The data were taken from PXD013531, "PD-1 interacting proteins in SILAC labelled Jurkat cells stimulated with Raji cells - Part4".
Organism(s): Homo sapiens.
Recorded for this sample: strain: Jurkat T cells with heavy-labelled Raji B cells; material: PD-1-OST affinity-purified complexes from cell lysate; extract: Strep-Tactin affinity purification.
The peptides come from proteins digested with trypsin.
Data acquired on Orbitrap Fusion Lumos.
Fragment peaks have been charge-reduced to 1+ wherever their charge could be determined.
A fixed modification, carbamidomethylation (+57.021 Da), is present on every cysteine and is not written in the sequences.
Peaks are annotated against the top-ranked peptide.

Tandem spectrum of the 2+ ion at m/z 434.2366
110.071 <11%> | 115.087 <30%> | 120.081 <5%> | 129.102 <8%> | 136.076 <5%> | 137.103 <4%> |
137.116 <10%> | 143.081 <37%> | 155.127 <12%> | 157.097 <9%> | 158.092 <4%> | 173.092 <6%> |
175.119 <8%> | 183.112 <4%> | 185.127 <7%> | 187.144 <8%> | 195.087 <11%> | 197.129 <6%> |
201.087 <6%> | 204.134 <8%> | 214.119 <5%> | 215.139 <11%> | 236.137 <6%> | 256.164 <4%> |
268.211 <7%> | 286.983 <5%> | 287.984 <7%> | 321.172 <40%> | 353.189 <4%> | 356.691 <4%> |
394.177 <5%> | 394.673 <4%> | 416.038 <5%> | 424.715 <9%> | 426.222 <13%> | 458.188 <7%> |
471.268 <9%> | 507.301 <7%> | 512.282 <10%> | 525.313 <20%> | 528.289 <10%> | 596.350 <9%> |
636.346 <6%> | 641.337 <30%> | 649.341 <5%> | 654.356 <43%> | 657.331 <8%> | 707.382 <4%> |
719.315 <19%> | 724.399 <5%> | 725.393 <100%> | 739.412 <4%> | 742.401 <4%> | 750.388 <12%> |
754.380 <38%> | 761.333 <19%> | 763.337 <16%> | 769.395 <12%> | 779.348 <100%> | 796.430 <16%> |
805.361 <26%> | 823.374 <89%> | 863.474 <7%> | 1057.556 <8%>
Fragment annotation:
155.127: y1 +K[Label:13C(6)15N(2)]
268.211: y2 +I
525.313: y4 +EQ
654.356: y5 +E
725.393: y6 +A
796.430: y7 +A
143.081: b2 +AA
214.119: b3 +A
137.116: y1-18
507.301: y4-18
636.346: y5-18
707.382: y6-18
115.087: a2
458.188: internal AEEQ
Top candidate: AAAEEQIK[Label:13C(6)15N(2)]
Confidence: 99%
PTMs: a heavy SILAC label on K8
Chemical formula: C30[13C]6H62N8[15N]2O14
Share of listed intensity explained: 32%
Source protein: Importin-9 (IPO9, Q96P70)
Taxon: Homo sapiens
Neutral mass: 866.459 Da
Order not fixed by the main ion series: E5-Q6